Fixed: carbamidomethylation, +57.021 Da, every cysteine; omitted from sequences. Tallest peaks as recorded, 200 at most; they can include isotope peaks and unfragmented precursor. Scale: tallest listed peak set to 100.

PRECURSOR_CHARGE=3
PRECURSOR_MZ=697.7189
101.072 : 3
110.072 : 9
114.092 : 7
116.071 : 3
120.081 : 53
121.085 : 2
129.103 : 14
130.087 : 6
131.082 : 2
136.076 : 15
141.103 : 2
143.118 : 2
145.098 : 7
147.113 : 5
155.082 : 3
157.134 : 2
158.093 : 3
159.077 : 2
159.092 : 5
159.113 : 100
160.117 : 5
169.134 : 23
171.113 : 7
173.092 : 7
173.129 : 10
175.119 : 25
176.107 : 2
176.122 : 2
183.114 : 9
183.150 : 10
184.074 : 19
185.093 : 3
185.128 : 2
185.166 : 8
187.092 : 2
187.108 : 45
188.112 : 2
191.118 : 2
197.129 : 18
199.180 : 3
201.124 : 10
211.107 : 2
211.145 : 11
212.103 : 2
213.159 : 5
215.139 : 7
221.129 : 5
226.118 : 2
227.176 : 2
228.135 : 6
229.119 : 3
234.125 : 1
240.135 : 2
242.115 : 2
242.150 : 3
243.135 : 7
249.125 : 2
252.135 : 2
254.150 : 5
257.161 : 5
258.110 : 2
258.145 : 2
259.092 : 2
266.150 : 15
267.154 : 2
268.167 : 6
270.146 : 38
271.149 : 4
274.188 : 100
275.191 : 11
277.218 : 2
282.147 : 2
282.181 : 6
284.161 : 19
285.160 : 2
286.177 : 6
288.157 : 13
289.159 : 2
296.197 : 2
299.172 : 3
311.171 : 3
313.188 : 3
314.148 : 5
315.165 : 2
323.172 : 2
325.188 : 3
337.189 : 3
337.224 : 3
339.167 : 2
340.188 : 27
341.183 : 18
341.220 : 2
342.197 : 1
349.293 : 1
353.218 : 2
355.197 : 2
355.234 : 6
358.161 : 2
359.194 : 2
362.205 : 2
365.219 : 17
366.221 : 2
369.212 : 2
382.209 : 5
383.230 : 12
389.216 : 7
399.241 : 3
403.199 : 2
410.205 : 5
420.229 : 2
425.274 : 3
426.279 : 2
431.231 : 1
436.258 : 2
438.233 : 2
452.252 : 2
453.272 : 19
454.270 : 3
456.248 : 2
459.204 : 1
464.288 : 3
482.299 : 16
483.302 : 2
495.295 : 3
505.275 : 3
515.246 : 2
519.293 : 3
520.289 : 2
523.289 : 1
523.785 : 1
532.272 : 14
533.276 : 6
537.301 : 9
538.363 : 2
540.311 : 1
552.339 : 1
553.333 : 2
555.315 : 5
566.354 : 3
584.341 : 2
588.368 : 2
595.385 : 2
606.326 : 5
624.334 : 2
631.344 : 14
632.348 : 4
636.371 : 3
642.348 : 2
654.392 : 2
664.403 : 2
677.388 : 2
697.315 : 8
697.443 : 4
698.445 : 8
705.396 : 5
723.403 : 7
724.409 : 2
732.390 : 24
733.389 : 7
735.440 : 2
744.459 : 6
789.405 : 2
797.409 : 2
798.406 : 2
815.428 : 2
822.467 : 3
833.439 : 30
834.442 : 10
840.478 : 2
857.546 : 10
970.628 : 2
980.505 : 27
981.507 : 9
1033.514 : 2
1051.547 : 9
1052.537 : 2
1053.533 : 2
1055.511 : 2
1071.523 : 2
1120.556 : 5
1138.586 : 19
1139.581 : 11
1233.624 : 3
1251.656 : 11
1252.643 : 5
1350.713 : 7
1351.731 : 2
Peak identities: 120.081 -> imm(F) | 121.085 -> imm(F) M+1 | 131.082 -> int. SA-CO | 145.098 -> int. TA-CO | 155.082 -> int. TA-H2O | 158.093 -> y1-NH3 | 159.077 -> int. SA | 159.113 -> a2 | 160.117 -> a2 M+1 | 169.134 -> int. PV-CO | 173.092 -> int. TA | 173.129 -> int. VT-CO | 175.119 -> y1 | 176.122 -> y1 M+1 | 183.114 -> int. VT-H2O | 185.166 -> int. VI-CO | 187.108 -> b2 | 188.112 -> b2 M+1 | 197.129 -> int. PV | 201.124 -> int. VT | 213.159 -> int. VI | 215.139 -> int. VE(me)-CO | 221.129 -> int. FT-CO | 243.135 -> int. VE(me) | 249.125 -> int. FT | 257.161 -> y2-NH3 | 259.092 -> int. E(me)D | 266.150 -> int. PVS-H2O | 267.154 -> int. PVS-H2O M+1 | 268.167 -> int. APV | 270.146 -> b3-H2O | 271.149 -> b3-H2O M+1 | 274.188 -> y2 | 275.191 -> y2 M+1 | 284.161 -> int. PVS | 286.177 -> int. VSV | 288.157 -> b3 | 289.159 -> b3 M+1 | 341.183 -> b4-H2O | 355.197 -> int. APVS | 358.161 -> int. VE(me)D | 359.194 -> b4 | 369.212 -> int. VTAP | 383.230 -> int. PVSV | 389.216 -> y3 | 438.233 -> b5-H2O | 456.248 -> b5 | 482.299 -> int. PVSVV | 483.302 -> int. PVSVV M+1 | 515.246 -> y4-NH3 | 532.272 -> y4 | 533.276 -> y4 M+1 | 537.301 -> b6-H2O | 555.315 -> b6 | 595.385 -> int. PVSVVI | 624.334 -> b7-H2O | 631.344 -> y5 | 632.348 -> y5 M+1 | 642.348 -> b7 | 723.403 -> b8-H2O | 724.409 -> b8-H2O M+1 | 732.390 -> y6 | 733.389 -> y6 M+1 | 815.428 -> y7-H2O | 822.467 -> b9-H2O | 833.439 -> y7 | 834.442 -> y7 M+1 | 840.478 -> b9 | 980.505 -> y8 | 981.507 -> y8 M+1 | 1051.547 -> y9 | 1120.556 -> y10-H2O | 1138.586 -> y10 | 1139.581 -> y10 M+1 | 1251.656 -> y11 | 1350.713 -> y12
Interpretation: SVTAPVSVVISAFTTVE(me)DVR - 90%
Modified residues: methylation on E17 | Formula: C93H155N23O31 | Calculated monoisotopic mass: 2090.1259 Da | Matched intensity: 67% | Cleavages seen: 18 of 19 | Source protein: Phosphoribosylformylglycinamidine synthase (NCU08685, Q7S8V0) | Residues: 831-850 | Measured neutral mass: 2090.135 Da | Residues the ladder does not order: S1-V2

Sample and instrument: Sample: Neurospora crassa. The proteins underwent trypsin digestion. Instrument of acquisition: Q Exactive.